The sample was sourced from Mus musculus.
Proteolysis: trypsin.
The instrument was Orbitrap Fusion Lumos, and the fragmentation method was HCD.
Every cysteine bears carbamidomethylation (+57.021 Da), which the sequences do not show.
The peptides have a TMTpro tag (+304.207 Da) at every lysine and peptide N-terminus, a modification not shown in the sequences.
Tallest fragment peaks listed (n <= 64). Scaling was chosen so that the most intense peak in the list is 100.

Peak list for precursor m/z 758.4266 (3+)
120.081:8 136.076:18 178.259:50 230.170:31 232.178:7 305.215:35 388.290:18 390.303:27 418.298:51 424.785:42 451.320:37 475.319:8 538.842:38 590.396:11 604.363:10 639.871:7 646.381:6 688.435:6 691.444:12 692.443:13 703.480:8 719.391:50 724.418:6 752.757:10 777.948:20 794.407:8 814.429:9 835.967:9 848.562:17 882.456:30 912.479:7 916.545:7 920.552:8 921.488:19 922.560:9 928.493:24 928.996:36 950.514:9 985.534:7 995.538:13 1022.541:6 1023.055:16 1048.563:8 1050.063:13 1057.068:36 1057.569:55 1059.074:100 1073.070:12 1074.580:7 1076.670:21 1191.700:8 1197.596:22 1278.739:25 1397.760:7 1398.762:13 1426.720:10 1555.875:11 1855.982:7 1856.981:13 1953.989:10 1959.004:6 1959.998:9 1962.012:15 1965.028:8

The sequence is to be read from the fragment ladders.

The neutral mass calculated from the precursor m/z 758.4266 and charge 3+ is 2272.258 Da.

y-ion series, C-terminus onward, starting at 19.018 (water plus a proton):
y1 451.320: +432.302 = K(+304.21)
y 848.562: +397.242 = unidentified residues
y 1076.670: +228.108 = perhaps D + L/I, or E + V, or M + P (order unknown)
y 1191.700: +115.030 = D
y 1278.739: +87.039 = S
y 1855.982: +577.243 = unidentified residues
Beyond the last y ion, up to the whole peptide (MH+): 417.28 = L/I with the terminal +304.21

b series, N-terminal end first, starting from the mass of a proton (1.007):
b1 418.298: +417.291 = L/I with the terminal +304.21
b2 475.319: +57.021 = G
b3 604.363: +129.044 = E
b4 719.391: +115.028 = D
b5 882.456: +163.065 = Y
b6 995.538: +113.082 = L/I
b8 1197.596: +202.058 = perhaps A + M, or D + S (order unknown)

These singly charged ions give only part of the sequence: LGEDYLSD[228.108][397.242]K. Leu and Ile weigh the same, so both are written L.

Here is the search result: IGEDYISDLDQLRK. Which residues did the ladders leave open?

228.108 = LD (calculated 228.111)
397.242 = QLR (calculated 397.244)
Whole peptide: calculated 2272.256 Da, measured 2272.258.

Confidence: 99%
Assigned peaks: 136.076 is imm. Y, 305.215 is tag ion, 390.303 is a(1), 418.298 is b(1), 424.785 is y(4)^2, 451.320 is y(1), 475.319 is b(2), 538.842 is y(6)^2, 590.396 is y(2)-17, 604.363 is b(3), 639.871 is y(8)^2, 703.480 is y(3)-17, 719.391 is b(4), 752.757 is p-17^3, 777.948 is y(10)^2, 848.562 is y(4), 882.456 is b(5), 928.493 is y(13)^2, 928.996 is y(13)^2 isotope, 995.538 is b(6), 1076.670 is y(6), 1191.700 is y(7), 1197.596 is b(8), 1278.739 is y(8), 1855.982 is y(13), 1856.981 is y(13) isotope